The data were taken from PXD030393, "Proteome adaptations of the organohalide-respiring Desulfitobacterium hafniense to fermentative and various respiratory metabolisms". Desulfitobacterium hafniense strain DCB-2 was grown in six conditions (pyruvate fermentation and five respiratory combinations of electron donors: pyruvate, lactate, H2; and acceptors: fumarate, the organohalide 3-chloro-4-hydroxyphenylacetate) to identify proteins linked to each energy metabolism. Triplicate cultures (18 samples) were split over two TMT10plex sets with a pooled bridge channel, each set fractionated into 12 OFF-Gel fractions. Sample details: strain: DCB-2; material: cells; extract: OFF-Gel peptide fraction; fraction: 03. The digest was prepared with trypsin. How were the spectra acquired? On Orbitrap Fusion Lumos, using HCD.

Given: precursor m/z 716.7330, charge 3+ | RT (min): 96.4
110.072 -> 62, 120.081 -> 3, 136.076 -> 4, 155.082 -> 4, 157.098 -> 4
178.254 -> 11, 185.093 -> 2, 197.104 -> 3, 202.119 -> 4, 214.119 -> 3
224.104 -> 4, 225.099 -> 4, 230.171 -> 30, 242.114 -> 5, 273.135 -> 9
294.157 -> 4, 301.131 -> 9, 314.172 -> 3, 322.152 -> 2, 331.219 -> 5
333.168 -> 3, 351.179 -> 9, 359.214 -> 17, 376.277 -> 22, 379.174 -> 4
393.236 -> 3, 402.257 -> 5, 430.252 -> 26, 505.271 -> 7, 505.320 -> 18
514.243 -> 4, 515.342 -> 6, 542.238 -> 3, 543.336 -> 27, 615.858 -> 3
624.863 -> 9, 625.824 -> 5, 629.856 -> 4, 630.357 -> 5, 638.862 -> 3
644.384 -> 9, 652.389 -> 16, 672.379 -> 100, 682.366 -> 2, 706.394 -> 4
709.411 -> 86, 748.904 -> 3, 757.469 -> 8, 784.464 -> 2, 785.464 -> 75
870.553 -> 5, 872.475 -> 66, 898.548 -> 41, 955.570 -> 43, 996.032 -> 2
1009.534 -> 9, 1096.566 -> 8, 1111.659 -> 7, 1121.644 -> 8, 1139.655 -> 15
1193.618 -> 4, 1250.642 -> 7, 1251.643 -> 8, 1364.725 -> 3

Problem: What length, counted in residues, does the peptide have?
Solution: Length: 15 residues.

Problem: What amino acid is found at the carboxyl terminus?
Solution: Lysine (K)

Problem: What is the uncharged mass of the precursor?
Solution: 2147.177 Da; that is (m/z − 1.00728) times 3.

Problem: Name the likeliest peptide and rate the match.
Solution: (tmt)-EAIELLGPSHYGFEK(tmt)
How sure: 99%

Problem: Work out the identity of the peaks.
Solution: {"y1": 376.277, "y2": 505.320, "y3": 652.389, "y4": 709.411, "y5": 872.475, "y6": 1009.534, "y6^2+": 505.271, "y7": 1096.566, "y8": 1193.618, "y9": 1250.642, "y9^2+": 625.824, "y10^2+": 682.366, "b1": 359.214, "b2": 430.252, "b3": 543.336, "b4": 672.379, "b5": 785.464, "b6": 898.548, "b7": 955.570, "b9": 1139.655, "b10^2+": 638.862, "b12^2+": 748.904, "b9-H2O": 1121.644, "b10-H2O^2+": 629.856, "a1": 331.219, "a2": 402.257, "a3": 515.342, "a4": 644.384, "a5": 757.469, "a6": 870.553, "a9": 1111.659, "int GP": 155.082, "int PS-CO": 157.098, "int PS": 185.093, "int SH-CO": 197.104, "int GPS-H2O": 224.104, "int SH": 225.099, "int GPS": 242.114, "int HY-CO": 273.135, "int HY": 301.131, "int AIE": 314.172, "int PSH": 322.152, "int GPSH": 379.174, "int PSHYG": 542.238, "immonium H": 110.072, "immonium F": 120.081, "immonium Y": 136.076, "intact tag": 230.171, "b10-H2O^2+ 13C": 630.357, "y9 13C": 1251.643}